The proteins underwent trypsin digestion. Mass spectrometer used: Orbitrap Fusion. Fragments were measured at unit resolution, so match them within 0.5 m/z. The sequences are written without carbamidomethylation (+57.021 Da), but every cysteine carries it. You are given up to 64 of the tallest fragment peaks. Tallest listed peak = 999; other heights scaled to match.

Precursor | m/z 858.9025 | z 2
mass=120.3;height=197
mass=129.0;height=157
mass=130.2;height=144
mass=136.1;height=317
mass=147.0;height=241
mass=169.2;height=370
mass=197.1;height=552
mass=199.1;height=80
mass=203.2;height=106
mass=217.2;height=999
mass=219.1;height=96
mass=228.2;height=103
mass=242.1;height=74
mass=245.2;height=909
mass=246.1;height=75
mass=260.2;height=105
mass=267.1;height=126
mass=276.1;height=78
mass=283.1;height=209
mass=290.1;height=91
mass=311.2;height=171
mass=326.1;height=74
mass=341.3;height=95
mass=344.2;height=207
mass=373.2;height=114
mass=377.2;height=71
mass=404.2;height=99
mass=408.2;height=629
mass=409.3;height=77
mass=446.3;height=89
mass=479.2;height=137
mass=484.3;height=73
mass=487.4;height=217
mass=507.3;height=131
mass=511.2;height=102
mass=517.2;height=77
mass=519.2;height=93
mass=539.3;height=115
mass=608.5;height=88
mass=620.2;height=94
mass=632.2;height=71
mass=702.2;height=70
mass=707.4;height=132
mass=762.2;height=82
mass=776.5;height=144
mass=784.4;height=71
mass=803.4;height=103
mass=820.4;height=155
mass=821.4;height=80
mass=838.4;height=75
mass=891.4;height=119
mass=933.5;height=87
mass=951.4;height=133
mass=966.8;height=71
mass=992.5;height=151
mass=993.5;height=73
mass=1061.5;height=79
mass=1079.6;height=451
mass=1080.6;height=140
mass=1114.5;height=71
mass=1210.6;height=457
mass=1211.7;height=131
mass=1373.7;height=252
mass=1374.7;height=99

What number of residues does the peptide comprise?
The peptide has 14 residues.

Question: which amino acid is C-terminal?
K (lysine).

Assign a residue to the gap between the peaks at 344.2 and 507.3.
The residue matching the gap of 163.1 is tyrosine (Y), residue mass 163.1.

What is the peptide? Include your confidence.
VPFYMSTDCENLLK
Estimated probability: 99%

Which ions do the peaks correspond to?
- y1-H2O, 129.0
- imm Y, 136.1
- y1, 147.0
- a2, 169.2
- b2, 197.1
- y2-H2O, 242.1
- y2, 260.2
- b3-H2O, 326.1
- b3, 344.2
- y3, 373.2
- y7++, 446.3
- a4, 479.2
- y4, 487.4
- b4, 507.3
- b6-H2O, 707.4
- y6, 776.5
- y7, 891.4
- y8, 992.5
- y8 isotope, 993.5
- y9-H2O, 1061.5
- y9, 1079.6
- y9 isotope, 1080.6
- y10, 1210.6
- y10 isotope, 1211.7
- y11, 1373.7
- y11 isotope, 1374.7

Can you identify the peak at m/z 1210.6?
For m/z 1210.6, the assignment is y10: the last 10 residues (MSTDCENLLK), charge 1+.

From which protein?
Serine/threonine-protein kinase MARK1 (Mark1, O08678), residues 276 to 289.